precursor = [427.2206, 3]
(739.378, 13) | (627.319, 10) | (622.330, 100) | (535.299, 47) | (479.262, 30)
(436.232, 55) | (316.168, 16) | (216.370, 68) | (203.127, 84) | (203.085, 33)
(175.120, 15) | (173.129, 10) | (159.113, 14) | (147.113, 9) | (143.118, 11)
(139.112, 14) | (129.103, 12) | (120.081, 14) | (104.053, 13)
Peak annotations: 175.120 (y1 +R); 436.232 (y3 +NF); 535.299 (y4 +V); 622.330 (y5 +S); 203.085 (b2 +MA); 316.168 (b3 +L); 104.053 (imm(M)); 120.081 (imm(F))
Ranked matches:
* MALENVSVNFR [99%]
Modified residues: none | Theoretical neutral mass: 1278.6391 Da | Matched intensity: 52% | Backbone bonds with an ion: 6 of 10 | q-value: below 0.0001

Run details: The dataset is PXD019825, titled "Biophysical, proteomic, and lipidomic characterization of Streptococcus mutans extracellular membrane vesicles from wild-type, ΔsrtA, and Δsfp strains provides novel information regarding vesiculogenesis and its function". Derived from Streptococcus mutans serotype C. Sample conditions: material: cytoplasmic membrane; medium: Terleckyj defined medium; genotype: srtA deletion. The digesting enzyme was trypsin. Analysis was carried out on Q Exactive HF.